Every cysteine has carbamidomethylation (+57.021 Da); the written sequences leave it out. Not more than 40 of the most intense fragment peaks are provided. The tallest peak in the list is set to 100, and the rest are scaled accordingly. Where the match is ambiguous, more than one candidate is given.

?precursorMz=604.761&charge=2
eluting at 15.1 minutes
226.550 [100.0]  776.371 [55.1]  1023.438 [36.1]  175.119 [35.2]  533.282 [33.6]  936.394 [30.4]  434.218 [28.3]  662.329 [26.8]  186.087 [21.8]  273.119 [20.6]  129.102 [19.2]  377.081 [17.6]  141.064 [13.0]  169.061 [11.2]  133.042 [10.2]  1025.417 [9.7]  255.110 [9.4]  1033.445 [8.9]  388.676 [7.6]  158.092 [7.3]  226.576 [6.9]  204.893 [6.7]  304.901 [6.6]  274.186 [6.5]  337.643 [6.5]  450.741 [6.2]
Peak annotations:
ion	m/z
imm(C(cam))	133.042
a(2)	158.092
b(2)-NH3	169.061
y(1)	175.119
b(2)	186.087
b(3)-H2O	255.110
b(3)	273.119
y(2)	274.186
y(3)	434.218
y(4)	533.282
y(5)	662.329
y(6)	776.371
y(7)	936.394
y(8)	1023.438
Peptide: ANSCNEVCVR
Match confidence: confident, 99%
Modified residues: only the fixed ones
Chemical formula: C45H77N17O18S2
Monoisotopic mass: 1207.5074 Da
Explained intensity: 61%
Observed mass: 1207.507 Da

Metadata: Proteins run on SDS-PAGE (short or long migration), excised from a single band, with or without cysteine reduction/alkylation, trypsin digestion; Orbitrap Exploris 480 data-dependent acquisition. Experimental condition: material: tomb wall material. Enzyme: trypsin. Run on Orbitrap Exploris 480, fragmented with HCD.